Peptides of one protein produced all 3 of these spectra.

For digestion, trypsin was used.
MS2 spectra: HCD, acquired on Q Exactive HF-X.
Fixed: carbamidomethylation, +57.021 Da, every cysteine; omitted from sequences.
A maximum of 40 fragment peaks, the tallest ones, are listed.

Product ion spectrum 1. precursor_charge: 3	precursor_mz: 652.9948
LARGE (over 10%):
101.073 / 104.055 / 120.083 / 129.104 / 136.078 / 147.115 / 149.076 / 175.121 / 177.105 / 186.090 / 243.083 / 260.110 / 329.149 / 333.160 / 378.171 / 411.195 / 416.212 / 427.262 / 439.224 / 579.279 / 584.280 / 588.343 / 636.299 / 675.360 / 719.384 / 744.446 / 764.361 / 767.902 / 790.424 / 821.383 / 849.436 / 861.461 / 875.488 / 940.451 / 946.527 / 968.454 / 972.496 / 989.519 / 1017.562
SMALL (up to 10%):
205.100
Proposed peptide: RMQYGQGFQAAMGAEAIK 99%
Ion assignments:
  101.073 imm(Q)
  104.055 imm(M)
  120.083 imm(F)
  129.104 y1-H2O+
  136.078 imm(Y)
  147.115 y1+
  177.105 int. GF-CO
  186.090 int. GQ
  205.100 int. GF
  260.110 int. MQ
  329.149 int. GAEA
  333.160 int. QGF
  411.195 b7++
  416.212 b3+
  579.279 b4+
  584.280 b10++
  588.343 y6+
  636.299 b5+
  719.384 y7+
  764.361 b6+
  790.424 y8+
  821.383 b7+
  861.461 y9+
  968.454 b8+
  972.496 y10-NH3+
  989.519 y10+

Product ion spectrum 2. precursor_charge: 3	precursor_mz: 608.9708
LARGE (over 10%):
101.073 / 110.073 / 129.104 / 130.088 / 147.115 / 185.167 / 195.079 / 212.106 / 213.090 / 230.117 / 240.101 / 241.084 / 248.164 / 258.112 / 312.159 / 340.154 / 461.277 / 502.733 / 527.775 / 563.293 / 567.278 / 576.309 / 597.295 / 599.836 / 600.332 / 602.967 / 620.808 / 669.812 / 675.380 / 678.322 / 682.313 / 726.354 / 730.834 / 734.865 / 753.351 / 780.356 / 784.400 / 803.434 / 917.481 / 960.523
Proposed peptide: QEVLDDAHNQVDNVTK 99%
Ion assignments:
  101.073 a1+
  110.073 imm(H)
  129.104 y1-H2O+
  130.088 y1-NH3+
  147.115 y1+
  230.117 a2+
  240.101 b2-H2O+
  241.084 b2-NH3+
  248.164 y2+
  258.112 b2+
  340.154 b3-NH3+
  461.277 y4+
  502.733 b9-H2O++
  527.775 y9++
  563.293 y10++
  576.309 y5+
  602.967 precursor-H2O+++
  620.808 y11++
  669.812 y12-NH3++
  675.380 y6+
  678.322 y12++
  682.313 b6-H2O+
  726.354 y13-NH3++
  730.834 b13-H2O++
  734.865 y13++
  753.351 b7-H2O+
  784.400 y14++
  803.434 y7+
  917.481 y8+

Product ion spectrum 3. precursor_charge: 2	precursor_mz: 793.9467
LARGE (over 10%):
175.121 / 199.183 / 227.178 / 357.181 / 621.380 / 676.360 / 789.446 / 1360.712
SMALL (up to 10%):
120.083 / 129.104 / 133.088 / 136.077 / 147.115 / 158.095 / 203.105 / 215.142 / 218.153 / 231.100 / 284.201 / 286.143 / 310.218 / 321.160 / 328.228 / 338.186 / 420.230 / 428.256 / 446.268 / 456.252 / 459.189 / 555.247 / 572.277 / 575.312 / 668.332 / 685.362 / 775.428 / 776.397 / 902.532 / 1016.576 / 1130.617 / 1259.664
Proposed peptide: IITENNIITEDIAK 99%
Ion assignments:
  129.104 y1-H2O+
  147.115 y1+
  199.183 a2+
  218.153 y2+
  227.178 b2+
  310.218 b3-H2O+
  328.228 b3+
  428.256 y4-H2O+
  446.268 y4+
  459.189 int. TENN
  575.312 y5+
  668.332 b6-NH3+
  676.360 y6+
  685.362 b6+
  789.446 y7+
  902.532 y8+
  1016.576 y9+
  1130.617 y10+
  1259.664 y11+
  1360.712 y12+

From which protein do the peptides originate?
DNA-directed RNA polymerase subunit beta' (rpoC, A0AAW9JXY1, Carnobacterium maltaromaticum).

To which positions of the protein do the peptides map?
RMQYGQGFQAAMGAEAIK (159-176), QEVLDDAHNQVDNVTK (677-692), IITENNIITEDIAK (868-881).

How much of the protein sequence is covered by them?
The peptides include 48 of the 1215 residues of the protein (4%).